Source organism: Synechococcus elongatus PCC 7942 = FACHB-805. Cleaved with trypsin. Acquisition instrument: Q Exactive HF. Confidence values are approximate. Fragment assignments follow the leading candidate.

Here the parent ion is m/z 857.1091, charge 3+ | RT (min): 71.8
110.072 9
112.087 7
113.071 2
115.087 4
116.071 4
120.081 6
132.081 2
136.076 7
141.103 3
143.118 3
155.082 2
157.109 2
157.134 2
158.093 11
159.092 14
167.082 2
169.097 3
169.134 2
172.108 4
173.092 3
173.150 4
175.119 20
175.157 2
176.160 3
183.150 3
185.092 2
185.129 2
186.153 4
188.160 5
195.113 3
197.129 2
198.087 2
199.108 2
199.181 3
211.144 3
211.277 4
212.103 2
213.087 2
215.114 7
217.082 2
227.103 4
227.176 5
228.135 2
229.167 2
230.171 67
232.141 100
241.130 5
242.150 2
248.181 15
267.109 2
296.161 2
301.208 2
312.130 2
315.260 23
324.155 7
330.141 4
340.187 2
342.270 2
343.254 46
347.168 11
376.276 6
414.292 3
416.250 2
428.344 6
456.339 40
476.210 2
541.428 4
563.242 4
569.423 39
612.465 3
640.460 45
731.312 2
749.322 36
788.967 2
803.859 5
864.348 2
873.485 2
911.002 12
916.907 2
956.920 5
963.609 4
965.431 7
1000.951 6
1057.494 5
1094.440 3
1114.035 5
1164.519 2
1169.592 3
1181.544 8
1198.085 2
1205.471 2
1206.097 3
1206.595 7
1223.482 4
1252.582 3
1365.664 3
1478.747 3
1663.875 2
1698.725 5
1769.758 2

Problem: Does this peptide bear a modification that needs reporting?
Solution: Yes, namely a TMT 6/10/11-plex tag on the N-terminus.

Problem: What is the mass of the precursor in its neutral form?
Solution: 2568.305 Da [(m/z − 1.00728) × 3].

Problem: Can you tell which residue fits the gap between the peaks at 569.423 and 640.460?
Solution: gap=71.037; residue=alanine (A); residue mass=71.037

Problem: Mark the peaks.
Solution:
175.119 y1
232.141 y2
347.168 y3
476.210 y4
563.242 y5
749.322 y6
864.348 y7
1094.440 y9
1223.482 y10
803.859 y13++
916.907 y15++
965.431 y16++
1000.951 y17++
1057.494 y18++
1114.035 y19++
343.254 b1
456.339 b2
569.423 b3
640.460 b4
963.609 b7
911.002 b14++
1169.592 b18++
157.109 y1-H2O
158.093 y1-NH3
215.114 y2-NH3
330.141 y3-NH3
731.312 y6-H2O
1205.471 y10-H2O
956.920 y16-NH3++
315.260 a1
428.344 a2
541.428 a3
612.465 a4
141.103 int(AP-CO)
157.134 int(LA-CO)
169.097 int(AP)
185.129 int(LA)
195.113 int(PP)
199.108 int(PE-CO)
199.181 int(LL-CO)
217.082 int(TD)
227.103 int(PE)
227.176 int(LL)
228.135 int(LN)
324.155 int(PPE)
340.187 int(PEL)
112.087 immonium R-NH3
159.092 immonium W
230.171 cleaved tag

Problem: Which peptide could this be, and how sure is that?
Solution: [TMT6plex]-LLLAPPELNREETDWSEDGR, 0.99

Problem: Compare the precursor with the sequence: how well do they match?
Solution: Compared with the calculated m/z (857.1080), the error amounts to +1.2 ppm.

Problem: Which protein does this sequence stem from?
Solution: DUF3110 domain-containing protein (Synpcc7942_2578, O33700), residues 110 to 129.